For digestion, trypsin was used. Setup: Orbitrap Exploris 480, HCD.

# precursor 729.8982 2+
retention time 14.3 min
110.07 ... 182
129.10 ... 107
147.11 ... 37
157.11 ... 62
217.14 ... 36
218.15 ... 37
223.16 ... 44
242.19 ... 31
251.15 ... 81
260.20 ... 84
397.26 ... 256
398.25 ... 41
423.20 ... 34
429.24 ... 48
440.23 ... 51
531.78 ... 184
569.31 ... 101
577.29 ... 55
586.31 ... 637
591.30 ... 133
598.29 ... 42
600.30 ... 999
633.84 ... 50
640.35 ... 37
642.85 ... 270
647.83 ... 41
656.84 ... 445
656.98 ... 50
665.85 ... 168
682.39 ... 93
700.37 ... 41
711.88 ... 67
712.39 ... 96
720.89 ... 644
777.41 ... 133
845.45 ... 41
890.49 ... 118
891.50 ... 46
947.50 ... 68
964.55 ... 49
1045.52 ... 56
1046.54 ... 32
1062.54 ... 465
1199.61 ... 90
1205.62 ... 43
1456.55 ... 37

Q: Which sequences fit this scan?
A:
  RPGESLHLGDHIK (0.99)

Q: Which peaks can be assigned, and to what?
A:
| m/z | ion |
|---|---|
| 110.07 | imm(H) |
| 129.10 | y1-H2O |
| 147.11 | y1 |
| 223.16 | int LH-CO |
| 251.15 | int LH |
| 260.20 | y2 |
| 397.26 | y3 |
| 423.20 | b4-NH3 |
| 440.23 | b4 |
| 531.78 | b10(2+) |
| 569.31 | y5 |
| 591.30 | b11-H2O(2+) |
| 600.30 | b11(2+) |
| 640.35 | b6 |
| 656.84 | b12(2+) |
| 682.39 | y6 |
| 720.89 | p-H2O(2+) |
| 777.41 | b7 |
| 890.49 | b8 |
| 947.50 | b9 |
| 1045.52 | b10-NH3 |
| 1062.54 | b10 |
| 1199.61 | b11 |
| 1205.62 | y11 |

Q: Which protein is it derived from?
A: Translational regulator CsrA (csrA, A0A4P6HLS1, Solidesulfovibrio carbinolicus), residues 7 to 19.